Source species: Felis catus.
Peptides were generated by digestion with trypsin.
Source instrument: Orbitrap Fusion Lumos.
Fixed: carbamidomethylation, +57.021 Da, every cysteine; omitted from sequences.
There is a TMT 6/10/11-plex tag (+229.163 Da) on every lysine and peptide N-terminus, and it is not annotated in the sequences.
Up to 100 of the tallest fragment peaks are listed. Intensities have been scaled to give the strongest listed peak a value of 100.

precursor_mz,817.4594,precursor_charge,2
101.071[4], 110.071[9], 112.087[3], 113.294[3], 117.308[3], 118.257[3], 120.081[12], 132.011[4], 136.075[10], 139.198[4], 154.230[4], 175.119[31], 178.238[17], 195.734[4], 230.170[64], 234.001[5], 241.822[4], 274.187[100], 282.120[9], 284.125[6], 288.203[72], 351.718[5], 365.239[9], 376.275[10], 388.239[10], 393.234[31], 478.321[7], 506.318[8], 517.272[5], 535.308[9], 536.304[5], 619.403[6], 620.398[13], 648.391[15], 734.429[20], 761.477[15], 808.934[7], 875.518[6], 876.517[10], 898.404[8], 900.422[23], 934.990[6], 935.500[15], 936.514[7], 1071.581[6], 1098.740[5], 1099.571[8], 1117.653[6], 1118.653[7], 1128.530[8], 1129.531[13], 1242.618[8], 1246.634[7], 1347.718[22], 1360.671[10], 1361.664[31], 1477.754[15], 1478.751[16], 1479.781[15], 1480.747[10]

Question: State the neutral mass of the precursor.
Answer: 1632.904 Da; that is (m/z − 1.00728) times 2.

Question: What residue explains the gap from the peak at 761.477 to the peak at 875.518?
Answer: The gap is 114.041, which matches asparagine (N), residue mass 114.043.

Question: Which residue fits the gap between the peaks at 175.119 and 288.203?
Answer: Observed 113.084, residue mass 113.084, matched to leucine or isoleucine (L/I).

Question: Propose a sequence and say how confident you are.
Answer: GTFLINLEGGDIR (99%)

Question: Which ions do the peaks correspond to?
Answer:
175.119	y1
288.203	y2
517.272	y5
1347.718	y12
388.239	b2
535.308	b3
648.391	b4
761.477	b5
875.518	b6
1117.653	b8
620.398	a4
112.087	imm. R-NH3
120.081	imm. F
230.170	cleaved tag
1118.653	b8 13C

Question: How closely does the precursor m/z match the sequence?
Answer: The m/z calculates to 817.4592, so the error is +0.3 ppm.